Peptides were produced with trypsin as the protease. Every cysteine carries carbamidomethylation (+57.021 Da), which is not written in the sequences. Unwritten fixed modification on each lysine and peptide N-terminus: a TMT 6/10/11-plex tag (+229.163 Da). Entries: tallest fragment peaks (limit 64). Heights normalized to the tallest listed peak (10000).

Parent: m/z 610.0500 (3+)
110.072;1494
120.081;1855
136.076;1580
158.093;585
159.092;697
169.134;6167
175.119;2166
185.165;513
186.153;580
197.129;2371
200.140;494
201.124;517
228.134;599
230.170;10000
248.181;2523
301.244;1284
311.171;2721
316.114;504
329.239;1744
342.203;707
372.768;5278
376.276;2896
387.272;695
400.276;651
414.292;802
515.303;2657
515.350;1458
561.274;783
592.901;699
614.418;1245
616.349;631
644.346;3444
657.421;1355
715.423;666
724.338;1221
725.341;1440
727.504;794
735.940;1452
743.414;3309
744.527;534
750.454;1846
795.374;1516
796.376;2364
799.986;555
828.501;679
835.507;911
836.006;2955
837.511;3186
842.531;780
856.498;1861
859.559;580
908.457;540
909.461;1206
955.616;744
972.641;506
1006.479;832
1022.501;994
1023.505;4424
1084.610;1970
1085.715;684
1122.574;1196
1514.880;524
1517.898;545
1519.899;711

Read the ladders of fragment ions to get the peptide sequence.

Taking the precursor at m/z 610.0500 with its charge of 3+, we get a neutral mass of 1827.128 Da.

From the C-terminus, the y series, with water plus one proton (19.018) as its origin:
y1 376.276: +357.258 = K(+229.16)
y ion 744.527: +368.251 = a gap (residues unknown)
y ion 859.559: +115.032 = D
y ion 972.641: +113.082 = L/I
Subtract the last y ion from the whole peptide (MH+): 855.49 = a gap (residues unknown)

b-ion series, N-terminus onward, starting at 1.007 (a proton):
b1 329.239: +328.232 = V with the terminal +229.16
b2 400.276: +71.037 = A
b3 515.303: +115.027 = D
b4 644.346: +129.043 = E
b5 743.414: +99.068 = V
b6 856.498: +113.084 = L/I
b8 1084.610: +228.112 = a mass that would fit D + L/I, or E + V, or M + P

Reading, N- to C-terminus: VADEVLLD<gap 368.251>K (unresolved stretches are given as masses). I and L are not distinguished.

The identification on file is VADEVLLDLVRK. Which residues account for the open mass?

LVR weighs 368.254, for the gap of 368.251.
Peptide mass: 1827.124 Da (calculated).

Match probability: 99%
Annotated peaks: 376.276: y1; 744.527: y4; 372.768: y4(2+); 859.559: y5; 972.641: y6; 592.901: y8(2+); 657.421: y9(2+); 750.454: y11(2+); 329.239: b1; 400.276: b2; 515.303: b3; 644.346: b4; 743.414: b5; 856.498: b6; 1084.610: b8; 515.350: y2-NH3; 614.418: y3-NH3; 727.504: y4-NH3; 842.531: y5-NH3; 955.616: y6-NH3; 301.244: a1; 616.349: a4; 715.423: a5; 828.501: a6; 316.114: ADE internal; 342.203: EVL internal; 230.170: whole tag